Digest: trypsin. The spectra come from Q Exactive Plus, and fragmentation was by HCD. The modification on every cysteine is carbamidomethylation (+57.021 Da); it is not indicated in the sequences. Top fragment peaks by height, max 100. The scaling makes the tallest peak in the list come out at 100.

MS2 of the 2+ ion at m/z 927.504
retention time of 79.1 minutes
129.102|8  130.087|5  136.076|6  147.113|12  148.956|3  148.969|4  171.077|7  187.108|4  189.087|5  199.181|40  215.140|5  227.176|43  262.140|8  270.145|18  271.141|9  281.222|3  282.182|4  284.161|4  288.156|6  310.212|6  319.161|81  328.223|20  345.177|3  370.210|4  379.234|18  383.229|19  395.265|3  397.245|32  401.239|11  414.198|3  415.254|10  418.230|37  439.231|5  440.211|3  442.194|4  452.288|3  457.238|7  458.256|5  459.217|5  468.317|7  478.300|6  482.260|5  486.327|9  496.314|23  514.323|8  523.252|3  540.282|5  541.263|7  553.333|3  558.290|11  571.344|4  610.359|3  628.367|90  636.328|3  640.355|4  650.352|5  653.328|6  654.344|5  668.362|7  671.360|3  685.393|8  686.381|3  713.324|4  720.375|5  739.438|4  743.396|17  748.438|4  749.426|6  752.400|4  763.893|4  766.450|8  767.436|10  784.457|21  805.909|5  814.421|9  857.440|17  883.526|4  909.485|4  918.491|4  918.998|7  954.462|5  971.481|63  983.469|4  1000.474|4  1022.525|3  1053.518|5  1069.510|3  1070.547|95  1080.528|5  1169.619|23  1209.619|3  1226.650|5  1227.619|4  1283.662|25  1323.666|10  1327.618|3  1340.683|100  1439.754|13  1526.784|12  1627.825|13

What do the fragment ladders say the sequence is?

Neutral precursor mass: 1852.993 Da, from m/z 927.504 at charge 2+.

y ladder as read from the C-terminus, with water plus a proton (19.018) as the base:
y1 147.113: +128.095 = K
y2 262.140: +115.027 = D
y3 319.161: +57.021 = G
y4 418.230: +99.069 = V
y6 628.367: +210.137 = a gap that may be L/I + P (this step gives no order)
y7 743.396: +115.029 = D
y8 857.440: +114.044 = N
y9 971.481: +114.041 = N
y10 1070.547: +99.066 = V
y11 1169.619: +99.072 = V
y12 1283.662: +114.043 = N
y13 1340.683: +57.021 = G
y14 1439.754: +99.071 = V
y15 1526.784: +87.030 = S
y16 1627.825: +101.041 = T
From the last y ion to the whole peptide (MH+): 226.18 = a mass that would fit L/I + L/I

From a start of one proton (1.007), the b ions read from the N-terminal end:
b2 227.176: +226.169 = a mass that would fit L/I + L/I
b3 328.223: +101.047 = T
b4 415.254: +87.031 = S
b5 514.323: +99.069 = V
b6 571.344: +57.021 = G
b7 685.393: +114.049 = N
b8 784.457: +99.064 = V
b9 883.526: +99.069 = V
b? 1226.650: +343.124 = unidentified residues

Combined: [226.169 Da]TSVGNVVNND[210.137 Da]VGDK. These steps give only the mass of each gap.

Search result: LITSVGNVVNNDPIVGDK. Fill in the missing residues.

226.169 = LI (calculated 226.168)
210.137 = PI (calculated 210.137)
Total: 1852.989 Da calculated, 1852.993 Da from the precursor.

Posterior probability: 99%
Fragment assignments: 129.102 y1-H2O, 130.087 y1-NH3, 147.113 y1, 171.077 int(TS-H2O), 187.108 int(SV), 189.087 int(TS), 199.181 a2, 215.140 int(IT), 227.176 b2, 262.140 y2, 270.145 int(TSV-H2O), 271.141 int(VGN), 288.156 int(TSV), 310.212 b3-H2O, 319.161 y3, 328.223 b3, 345.177 int(TSVG), 370.210 int(VGNV), 397.245 b4-H2O, 401.239 int(ITSV), 415.254 b4, 418.230 y4, 440.211 int(NDPI), 482.260 int(PIVGD), 486.327 a5, 496.314 b5-H2O, 514.323 b5, 553.333 b6-H2O, 571.344 b6, 610.359 y6-H2O, 628.367 y6, 668.362 b7-NH3, 685.393 b7, 720.375 y14^2, 743.396 y7, 763.893 y15^2, 766.450 b8-H2O, 767.436 b8-NH3, 784.457 b8, 805.909 y16-NH3^2, 814.421 y16^2, 857.440 y8, 883.526 b9, 918.491 precursor-H2O^2, 918.998 precursor-NH3^2, 954.462 y9-NH3, 971.481 y9, 1053.518 y10-NH3, 1070.547 y10, 1169.619 y11, 1209.619 b12-NH3, 1226.650 b12, 1283.662 y12, 1340.683 y13, 1439.754 y14, 1526.784 y15, 1627.825 y16